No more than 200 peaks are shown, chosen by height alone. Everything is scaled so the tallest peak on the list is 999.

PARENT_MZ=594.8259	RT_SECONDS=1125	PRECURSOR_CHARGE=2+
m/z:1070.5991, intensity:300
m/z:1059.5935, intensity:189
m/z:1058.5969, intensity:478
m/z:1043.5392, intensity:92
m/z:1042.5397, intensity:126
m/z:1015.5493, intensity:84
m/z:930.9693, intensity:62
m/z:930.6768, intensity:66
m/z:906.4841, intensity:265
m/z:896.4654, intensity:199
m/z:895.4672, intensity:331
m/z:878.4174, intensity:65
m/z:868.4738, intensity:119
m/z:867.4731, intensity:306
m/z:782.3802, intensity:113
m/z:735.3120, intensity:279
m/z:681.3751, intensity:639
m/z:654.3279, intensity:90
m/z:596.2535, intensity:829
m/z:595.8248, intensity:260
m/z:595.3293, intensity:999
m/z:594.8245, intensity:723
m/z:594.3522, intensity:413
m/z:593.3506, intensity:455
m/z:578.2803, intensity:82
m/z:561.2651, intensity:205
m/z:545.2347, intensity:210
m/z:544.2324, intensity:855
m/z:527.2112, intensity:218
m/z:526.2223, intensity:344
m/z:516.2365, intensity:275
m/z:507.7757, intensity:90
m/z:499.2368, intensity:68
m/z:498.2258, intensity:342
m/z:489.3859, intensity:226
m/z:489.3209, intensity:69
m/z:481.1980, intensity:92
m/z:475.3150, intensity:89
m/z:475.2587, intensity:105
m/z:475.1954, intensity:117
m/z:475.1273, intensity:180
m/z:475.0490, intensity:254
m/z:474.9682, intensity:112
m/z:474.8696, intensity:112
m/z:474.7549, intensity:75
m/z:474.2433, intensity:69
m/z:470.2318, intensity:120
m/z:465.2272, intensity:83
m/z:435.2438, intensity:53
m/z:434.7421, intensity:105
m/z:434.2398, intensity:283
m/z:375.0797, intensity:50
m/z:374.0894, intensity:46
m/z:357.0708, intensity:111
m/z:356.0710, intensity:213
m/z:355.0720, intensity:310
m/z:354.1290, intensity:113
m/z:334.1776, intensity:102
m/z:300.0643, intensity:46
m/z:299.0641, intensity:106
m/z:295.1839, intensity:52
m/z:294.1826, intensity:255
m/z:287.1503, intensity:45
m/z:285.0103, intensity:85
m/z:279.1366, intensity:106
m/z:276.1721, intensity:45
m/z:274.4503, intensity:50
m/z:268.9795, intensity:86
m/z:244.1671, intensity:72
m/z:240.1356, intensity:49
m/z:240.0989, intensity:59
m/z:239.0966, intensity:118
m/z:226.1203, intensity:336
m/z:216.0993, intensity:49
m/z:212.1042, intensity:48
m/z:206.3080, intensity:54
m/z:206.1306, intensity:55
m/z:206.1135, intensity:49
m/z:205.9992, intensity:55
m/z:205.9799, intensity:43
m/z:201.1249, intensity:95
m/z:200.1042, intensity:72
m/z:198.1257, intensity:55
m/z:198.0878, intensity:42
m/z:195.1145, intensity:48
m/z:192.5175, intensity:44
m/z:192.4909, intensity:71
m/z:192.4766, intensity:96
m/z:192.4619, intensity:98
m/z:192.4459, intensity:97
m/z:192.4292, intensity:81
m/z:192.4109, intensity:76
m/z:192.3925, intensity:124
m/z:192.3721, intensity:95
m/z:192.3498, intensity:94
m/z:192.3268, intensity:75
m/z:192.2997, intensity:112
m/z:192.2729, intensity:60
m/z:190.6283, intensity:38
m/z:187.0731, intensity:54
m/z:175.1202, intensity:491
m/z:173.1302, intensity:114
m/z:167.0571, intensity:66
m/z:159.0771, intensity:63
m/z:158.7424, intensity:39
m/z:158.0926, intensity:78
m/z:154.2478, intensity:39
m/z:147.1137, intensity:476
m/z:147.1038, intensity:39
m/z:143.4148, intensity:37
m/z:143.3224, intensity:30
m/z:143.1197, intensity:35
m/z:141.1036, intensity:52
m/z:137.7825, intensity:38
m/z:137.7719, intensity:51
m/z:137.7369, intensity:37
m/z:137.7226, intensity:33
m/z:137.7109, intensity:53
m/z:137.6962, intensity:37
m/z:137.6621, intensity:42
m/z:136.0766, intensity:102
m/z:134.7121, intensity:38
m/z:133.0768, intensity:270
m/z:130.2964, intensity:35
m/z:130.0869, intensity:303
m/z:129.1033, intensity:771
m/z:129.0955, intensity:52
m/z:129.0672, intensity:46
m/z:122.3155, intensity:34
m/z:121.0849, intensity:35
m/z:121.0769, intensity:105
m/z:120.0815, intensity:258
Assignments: 147.1137 = y1 +K; 294.1826 = y2 +F; 475.2587 = y7++; 240.1356 = b2 +(-17.03)-QK; 654.3279 = b5 +REE; 782.3802 = b6 +Q; 895.4672 = b7 +L; 1042.5397 = b8 +F; 129.1033 = y1-H2O; 130.0869 = y1-NH3; 276.1721 = y2-H2O; 867.4731 = a7; 594.8245 = precursor++; 120.0815 = F immonium; 121.0849 = F immonium isotope; 295.1839 = y2 isotope; 595.3293 = precursor++ isotope; 868.4738 = a7 isotope; 896.4654 = b7 isotope; 1043.5392 = b8 isotope
Likeliest peptide: (-17.03)-QKREEQLFK (0.90)
Modified residues: cyclisation to pyroglutamate on the N-terminus; Elemental formula: C53H85N15O16; Calculated mass: 1187.6299 Da; Measured neutral mass: 1187.637 Da; Stretches of unproven order: Q1-K2, R3-E5

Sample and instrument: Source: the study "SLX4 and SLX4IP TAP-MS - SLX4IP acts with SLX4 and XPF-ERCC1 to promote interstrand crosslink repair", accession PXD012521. The sample under study is from Homo sapiens. Proteins were proteolysed with trypsin. Fragmentation: HCD; instrument: Q Exactive.